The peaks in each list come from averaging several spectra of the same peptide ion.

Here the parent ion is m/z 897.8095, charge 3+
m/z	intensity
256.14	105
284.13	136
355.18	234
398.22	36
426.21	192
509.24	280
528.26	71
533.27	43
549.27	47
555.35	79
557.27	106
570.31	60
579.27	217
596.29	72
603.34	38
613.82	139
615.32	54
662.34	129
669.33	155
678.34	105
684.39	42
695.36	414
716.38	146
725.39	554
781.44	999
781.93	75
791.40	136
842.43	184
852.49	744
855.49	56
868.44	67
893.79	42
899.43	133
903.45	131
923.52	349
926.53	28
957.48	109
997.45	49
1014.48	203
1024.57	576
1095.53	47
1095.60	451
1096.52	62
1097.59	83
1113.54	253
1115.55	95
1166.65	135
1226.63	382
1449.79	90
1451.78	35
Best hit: QPADAIVFDGVLPW(+15.99)AATAAPELGIPR
How sure: 99%
Mods: oxidation on W14
Interpreted peaks:
256.14	105	n/a
284.13	136	n/a
355.18	234	n/a
398.22	36	n/a
426.21	192	n/a
509.24	280	n/a
528.26	71	n/a
533.27	43	n/a
549.27	47	n/a
555.35	79	y5
557.27	106	n/a
570.31	60	n/a
579.27	217	b6-NH3
596.29	72	b6
603.34	38	n/a
613.82	139	n/a
615.32	54	n/a
662.34	129	n/a
669.33	155	n/a
678.34	105	b7-NH3
684.39	42	y6
695.36	414	b7
716.38	146	n/a
725.39	554	n/a
781.44	999	y7
781.93	75	n/a
791.40	136	n/a
842.43	184	b8
852.49	744	y8
855.49	56	n/a
868.44	67	n/a
893.79	42	n/a
899.43	133	n/a
903.45	131	n/a
923.52	349	y9
926.53	28	n/a
957.48	109	n/a
997.45	49	b10-NH3
1014.48	203	b10
1024.57	576	y10
1095.53	47	b11-H2O
1095.60	451	y11
1096.52	62	b11-NH3
1097.59	83	n/a
1113.54	253	b11
1115.55	95	n/a
1166.65	135	y12
1226.63	382	b12
1449.79	90	n/a
1451.78	35	n/a

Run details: Taxon: Zea mays. The technique used to fragment the peptides was CID.